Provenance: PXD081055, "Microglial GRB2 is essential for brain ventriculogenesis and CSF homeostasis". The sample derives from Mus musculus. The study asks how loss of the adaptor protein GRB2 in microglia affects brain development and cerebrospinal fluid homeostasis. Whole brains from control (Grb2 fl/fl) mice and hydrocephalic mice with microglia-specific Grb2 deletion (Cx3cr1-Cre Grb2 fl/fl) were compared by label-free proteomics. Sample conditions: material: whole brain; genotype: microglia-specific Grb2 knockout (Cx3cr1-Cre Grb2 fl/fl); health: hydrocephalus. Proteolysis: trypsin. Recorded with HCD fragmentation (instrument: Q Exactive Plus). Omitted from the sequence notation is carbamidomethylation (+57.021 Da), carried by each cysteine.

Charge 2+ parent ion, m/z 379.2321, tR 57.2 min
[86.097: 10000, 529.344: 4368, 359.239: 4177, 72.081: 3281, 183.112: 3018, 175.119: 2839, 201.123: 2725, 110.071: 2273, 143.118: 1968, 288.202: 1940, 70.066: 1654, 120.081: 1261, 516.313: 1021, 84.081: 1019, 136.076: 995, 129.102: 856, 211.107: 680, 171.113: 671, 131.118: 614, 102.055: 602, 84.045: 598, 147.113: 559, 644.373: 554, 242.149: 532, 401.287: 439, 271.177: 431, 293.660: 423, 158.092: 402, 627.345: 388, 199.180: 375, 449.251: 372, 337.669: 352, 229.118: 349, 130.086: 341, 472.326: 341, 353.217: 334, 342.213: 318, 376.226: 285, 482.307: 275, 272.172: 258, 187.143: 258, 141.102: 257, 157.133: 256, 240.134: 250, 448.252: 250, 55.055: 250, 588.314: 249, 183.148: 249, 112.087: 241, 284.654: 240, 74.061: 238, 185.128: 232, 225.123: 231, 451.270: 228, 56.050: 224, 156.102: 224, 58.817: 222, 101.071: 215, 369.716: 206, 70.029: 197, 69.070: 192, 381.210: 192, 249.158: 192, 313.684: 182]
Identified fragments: 175.119 y1, 288.202 y2, 359.239 y3, 472.326 y4, 529.344 y5, 229.118 b2, 158.092 y1-17, 271.177 y2-17, 342.213 y3-17, 211.107 b2-18, 381.210 b4-18, 102.055 a1, 201.123 a2, 143.118 int GL-28, 157.133 int LA-28, 171.113 int GL, 185.128 int LA, 242.149 int GLA, 72.081 immonium V, 84.045 immonium E-18, 86.097 immonium L/I, 112.087 immonium R-17
Putative IDs:
  EVGLALR (secure)
Molecular formula: C33H60N10O10; Calculated monoisotopic mass: 756.4494 Da; Share of listed intensity explained: 63%; Backbone bonds with an ion: 5 of 6; Observed mass: 756.450 Da